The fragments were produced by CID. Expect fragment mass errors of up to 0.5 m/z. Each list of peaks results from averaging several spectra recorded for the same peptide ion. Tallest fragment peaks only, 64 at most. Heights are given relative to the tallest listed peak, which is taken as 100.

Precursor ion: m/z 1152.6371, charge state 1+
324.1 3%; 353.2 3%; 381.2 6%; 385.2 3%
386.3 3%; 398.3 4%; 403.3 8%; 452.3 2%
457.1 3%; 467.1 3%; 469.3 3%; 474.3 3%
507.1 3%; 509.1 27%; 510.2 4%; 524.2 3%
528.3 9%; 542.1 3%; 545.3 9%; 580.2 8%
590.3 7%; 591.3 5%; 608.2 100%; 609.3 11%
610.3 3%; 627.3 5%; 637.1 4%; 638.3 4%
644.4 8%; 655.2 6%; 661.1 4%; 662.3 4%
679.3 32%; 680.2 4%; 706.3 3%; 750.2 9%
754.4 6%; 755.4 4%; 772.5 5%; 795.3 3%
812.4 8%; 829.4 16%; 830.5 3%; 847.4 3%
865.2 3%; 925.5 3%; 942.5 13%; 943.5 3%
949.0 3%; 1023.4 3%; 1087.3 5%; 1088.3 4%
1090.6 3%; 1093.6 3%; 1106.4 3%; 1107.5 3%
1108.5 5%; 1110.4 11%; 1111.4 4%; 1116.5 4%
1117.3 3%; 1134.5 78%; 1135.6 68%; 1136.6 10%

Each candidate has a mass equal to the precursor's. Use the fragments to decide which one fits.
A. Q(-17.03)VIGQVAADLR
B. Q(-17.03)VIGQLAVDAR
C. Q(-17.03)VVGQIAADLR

A
Series b and y, matched ions: 14 for A, 7 for B and 8 for C.

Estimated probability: 0.99
Fragment matches: y3 403.3 | b5 509.1 | b5+i 510.2 | y5-NH3 528.3 | y5 545.3 | b6 608.2 | b6+i 609.3 | y6 644.4 | b7 679.3 | b7+i 680.2 | b8 750.2 | y8-NH3 812.4 | y8 829.4 | y8+i 830.5 | y9 942.5 | y9+i 943.5 | p-H2O 1134.5